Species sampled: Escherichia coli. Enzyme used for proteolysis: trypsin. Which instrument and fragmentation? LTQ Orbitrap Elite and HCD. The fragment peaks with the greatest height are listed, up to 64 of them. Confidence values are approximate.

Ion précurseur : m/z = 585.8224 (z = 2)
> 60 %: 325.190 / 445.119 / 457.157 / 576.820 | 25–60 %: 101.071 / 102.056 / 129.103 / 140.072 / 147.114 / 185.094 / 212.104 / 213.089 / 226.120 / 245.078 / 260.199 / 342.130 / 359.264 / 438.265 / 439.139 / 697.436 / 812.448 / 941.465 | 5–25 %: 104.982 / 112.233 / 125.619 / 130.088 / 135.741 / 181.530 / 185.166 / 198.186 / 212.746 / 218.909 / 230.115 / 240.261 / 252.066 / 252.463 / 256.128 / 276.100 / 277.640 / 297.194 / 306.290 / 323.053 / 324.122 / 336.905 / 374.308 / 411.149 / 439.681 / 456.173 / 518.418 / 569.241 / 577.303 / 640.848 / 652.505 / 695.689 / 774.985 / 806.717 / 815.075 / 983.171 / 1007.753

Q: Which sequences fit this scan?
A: QTEDIPQVLK
Probability correct: 0.99

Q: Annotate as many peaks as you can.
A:
101.071	a1
102.056	imm(E)
129.103	y1-H2O
130.088	y1-NH3
147.114	y1
212.104	b2-H2O
213.089	b2-NH3
230.115	b2
260.199	y2
325.190	internal PQV
342.130	b3-NH3
359.264	y3
456.173	b4-H2O
457.157	b4-NH3
576.820	precursor-H2O^2
577.303	precursor-NH3^2

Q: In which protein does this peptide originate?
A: Acetolactate synthase isozyme 3 large subunit (ilvI, P00893), residues 134 to 143.

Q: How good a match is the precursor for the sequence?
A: Calculated m/z: 585.8219; error: +0.9 ppm.

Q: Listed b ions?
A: b2.